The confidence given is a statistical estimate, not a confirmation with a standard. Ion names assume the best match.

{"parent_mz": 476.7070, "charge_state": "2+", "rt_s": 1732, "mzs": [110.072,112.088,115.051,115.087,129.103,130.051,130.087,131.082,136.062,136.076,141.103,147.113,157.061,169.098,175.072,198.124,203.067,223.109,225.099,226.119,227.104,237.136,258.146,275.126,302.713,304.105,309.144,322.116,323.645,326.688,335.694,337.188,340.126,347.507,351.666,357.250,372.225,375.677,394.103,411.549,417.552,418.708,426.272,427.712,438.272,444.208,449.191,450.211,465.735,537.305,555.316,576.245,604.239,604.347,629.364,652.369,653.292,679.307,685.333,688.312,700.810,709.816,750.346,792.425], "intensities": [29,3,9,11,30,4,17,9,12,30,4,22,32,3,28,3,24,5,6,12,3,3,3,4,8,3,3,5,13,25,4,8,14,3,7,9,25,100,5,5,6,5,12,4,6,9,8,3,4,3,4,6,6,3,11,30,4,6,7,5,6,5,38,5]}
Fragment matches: 147.113 = y1, 357.250 = y3, 653.292 = y5, 750.346 = y6, 375.677 = y6++, 203.067 = b2, 129.103 = y1-H2O, 130.087 = y1-NH3, 426.272 = y4-H3PO4, 555.316 = y5-H3PO4, 652.369 = y6-H3PO4, 326.688 = y6-H3PO4++, 175.072 = a2, 227.104 = internal-PE, 394.103 = internal-PES(+79.97), 604.239 = internal-PES(+79.97)PI
Candidates:
* SDPES(+79.97)PIK [very high, 99%]
Modified residues: phosphorylation on S5; Formula: C37H62N9O18P; Theoretical neutral mass: 951.3950 Da; Explained intensity: 48%; Cleavages seen: 4 of 7; Protein's organism: Homo sapiens; Precursor neutral mass: 951.399 Da; Residues whose order the peaks leave open: S1-D2, E4-S5, P6-I7

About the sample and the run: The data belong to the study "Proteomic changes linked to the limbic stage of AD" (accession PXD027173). The sample originates from Homo sapiens. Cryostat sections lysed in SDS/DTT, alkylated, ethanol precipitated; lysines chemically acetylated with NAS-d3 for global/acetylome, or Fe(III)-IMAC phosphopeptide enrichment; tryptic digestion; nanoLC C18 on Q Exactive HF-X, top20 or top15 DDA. Sample details: material: brain tissue, perirhinal cortex; clinical group: Alzheimer's disease (Braak stage III-IV); extract: Fe(III)-IMAC phosphopeptide enrichment. Proteolysis was carried out with trypsin. Acquired with HCD fragmentation.